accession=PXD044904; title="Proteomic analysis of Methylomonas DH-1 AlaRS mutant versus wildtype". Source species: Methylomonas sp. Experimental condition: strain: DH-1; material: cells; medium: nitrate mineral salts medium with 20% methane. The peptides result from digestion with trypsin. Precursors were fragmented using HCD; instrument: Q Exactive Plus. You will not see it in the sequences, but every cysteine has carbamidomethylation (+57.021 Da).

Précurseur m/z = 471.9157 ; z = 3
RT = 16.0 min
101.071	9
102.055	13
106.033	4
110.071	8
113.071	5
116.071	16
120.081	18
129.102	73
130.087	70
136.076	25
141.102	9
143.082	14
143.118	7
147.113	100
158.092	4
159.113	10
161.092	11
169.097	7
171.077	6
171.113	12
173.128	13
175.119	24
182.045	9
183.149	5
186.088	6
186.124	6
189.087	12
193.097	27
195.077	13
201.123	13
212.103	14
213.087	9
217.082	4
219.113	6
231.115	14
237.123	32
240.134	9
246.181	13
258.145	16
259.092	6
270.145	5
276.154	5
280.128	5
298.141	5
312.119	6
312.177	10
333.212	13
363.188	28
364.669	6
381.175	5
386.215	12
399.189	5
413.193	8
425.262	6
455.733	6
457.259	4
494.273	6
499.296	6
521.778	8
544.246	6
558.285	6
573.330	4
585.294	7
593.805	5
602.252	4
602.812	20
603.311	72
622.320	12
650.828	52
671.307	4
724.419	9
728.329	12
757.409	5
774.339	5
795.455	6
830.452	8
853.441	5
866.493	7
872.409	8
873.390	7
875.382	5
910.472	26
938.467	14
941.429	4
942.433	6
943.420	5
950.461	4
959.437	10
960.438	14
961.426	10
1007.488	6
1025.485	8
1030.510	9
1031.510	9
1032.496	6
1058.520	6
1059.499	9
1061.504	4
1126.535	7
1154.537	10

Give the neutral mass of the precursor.
First m/z − 1.00728, then × 3: 1412.725 Da.

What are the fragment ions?
147.113	y1 +K
276.154	y2 +E
363.188	y3 +S
573.330	y5 +PI
757.409	y7 +PS
457.259	y8 2+ +R
558.285	y10 2+ +SD
593.805	y11 2+ +A
622.320	y12 2+ +G
650.828	y13 2+ +G
171.113	b2 +IG
938.467	b10
129.102	y1-H2O
130.087	y1-NH3
258.145	y2-H2O
585.294	y11-NH3 2+
143.118	a2
910.472	a10
186.088	int(GGA)
102.055	imm(E)

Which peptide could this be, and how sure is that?
* IGGASDRPSPISEK 99%

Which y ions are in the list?
y1, y2, y3, y5, y7, y8, y10, y11, y12 and y13.

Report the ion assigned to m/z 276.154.
Peak at m/z 276.154, assigned y2: the last 2 residues (EK), charge 1+.